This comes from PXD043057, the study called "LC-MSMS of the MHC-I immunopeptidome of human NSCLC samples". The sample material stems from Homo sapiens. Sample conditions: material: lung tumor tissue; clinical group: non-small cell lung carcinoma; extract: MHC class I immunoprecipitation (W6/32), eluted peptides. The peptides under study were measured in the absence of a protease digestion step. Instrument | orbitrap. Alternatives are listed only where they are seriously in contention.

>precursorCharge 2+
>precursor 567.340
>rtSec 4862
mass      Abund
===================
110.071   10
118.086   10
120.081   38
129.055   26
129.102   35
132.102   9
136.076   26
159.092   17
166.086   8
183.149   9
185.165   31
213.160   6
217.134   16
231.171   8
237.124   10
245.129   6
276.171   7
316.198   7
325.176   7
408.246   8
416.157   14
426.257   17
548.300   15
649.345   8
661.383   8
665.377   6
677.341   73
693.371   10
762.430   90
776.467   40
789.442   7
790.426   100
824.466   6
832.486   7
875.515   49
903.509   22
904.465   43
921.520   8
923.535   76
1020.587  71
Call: IPFFREIIV
Reliability: confident
PTMs: none
Elemental formula: C57H88N12O12
Theoretical neutral mass: 1132.6645 Da
Protein's organism: Homo sapiens
Measured neutral mass: 1132.665 Da
Order not shown by the fragments: F4-R5
Identified fragments: 118.086 = y(1); 231.171 = y(2); 776.467 = y(6); 923.535 = y(7); 1020.587 = y(8); 661.383 = b(5); 790.426 = b(6); 903.509 = b(7); 213.160 = y(2)-H2O; 183.149 = a(2); 762.430 = a(6); 875.515 = a(7); 548.300 = int PFFR; 677.341 = int PFFRE; 120.081 = immonium F